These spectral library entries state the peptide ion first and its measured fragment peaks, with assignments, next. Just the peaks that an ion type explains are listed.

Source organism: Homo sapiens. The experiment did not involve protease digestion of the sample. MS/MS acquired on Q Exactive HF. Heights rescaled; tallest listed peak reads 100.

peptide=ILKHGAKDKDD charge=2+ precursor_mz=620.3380
199.18 2 a2
227.18 1 b2
377.17 1 y3
474.32 3 b4-H2O
748.35 6 y7
863.51 2 b8
885.41 17 y8
991.61 6 b9
1013.50 14 y9
1106.63 9 b10
1126.59 7 y10
1239.67 100 precursor
Reliability: almost certain

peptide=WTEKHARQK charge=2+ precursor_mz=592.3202
502.31 2 y4
639.37 6 y5
664.32 1 b5-H2O
767.47 3 y6
896.51 6 y7
909.47 1 b7
997.56 7 y8
1037.53 2 b8
1183.64 100 precursor
Reliability: almost certain

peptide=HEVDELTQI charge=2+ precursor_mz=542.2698
101.07 12 immonium Q
110.07 18 immonium H
132.10 18 y1
239.11 7 a2
242.15 30 y2-H2O
243.13 29 y2-NH3
260.16 15 y2
267.11 18 b2
344.18 8 y3-NH3
459.21 25 DELT internal
481.21 15 b4
610.25 100 b5
695.34 22 a6
723.33 100 b6
806.37 100 b7-H2O
824.38 57 b7
934.43 9 b8-H2O
952.44 15 b8
Reliability: almost certain